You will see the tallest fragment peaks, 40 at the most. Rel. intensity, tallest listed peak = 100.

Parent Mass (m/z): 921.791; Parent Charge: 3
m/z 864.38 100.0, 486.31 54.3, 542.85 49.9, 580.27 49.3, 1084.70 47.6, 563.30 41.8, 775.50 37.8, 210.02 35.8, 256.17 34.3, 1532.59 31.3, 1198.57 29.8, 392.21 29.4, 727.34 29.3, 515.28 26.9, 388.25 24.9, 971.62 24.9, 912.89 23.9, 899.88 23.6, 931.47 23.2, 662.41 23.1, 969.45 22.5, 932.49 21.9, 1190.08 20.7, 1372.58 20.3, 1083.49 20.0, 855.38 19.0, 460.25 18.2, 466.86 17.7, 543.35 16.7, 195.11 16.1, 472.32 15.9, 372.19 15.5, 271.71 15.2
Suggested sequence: IAAIHRIPVIFC[+57.0215]C[+57.0215]ENNQFGMGTSK
Confidence: high, 99%
Other candidates: -
Intensity explained: 49% | Neutral mass: 2762.351 Da | Specificity: one end was not made by the enzyme
Assigned peaks:
b3	256.17
b7 2+	388.25
y4	392.21
b9 2+	486.31
b10 2+	542.85
y6	580.27
b6	662.41
y7	727.34
b7	775.50
y9	969.45
b9	971.62
y10	1083.49
b10	1084.70
y13	1532.59

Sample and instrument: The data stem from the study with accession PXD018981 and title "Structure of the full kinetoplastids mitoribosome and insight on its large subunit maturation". Species in the dataset: Leishmania tarentolae and Trypanosoma cruzi cruzi. Peptides were produced with trypsin as the protease. For these measurements the instrument was Q Exactive.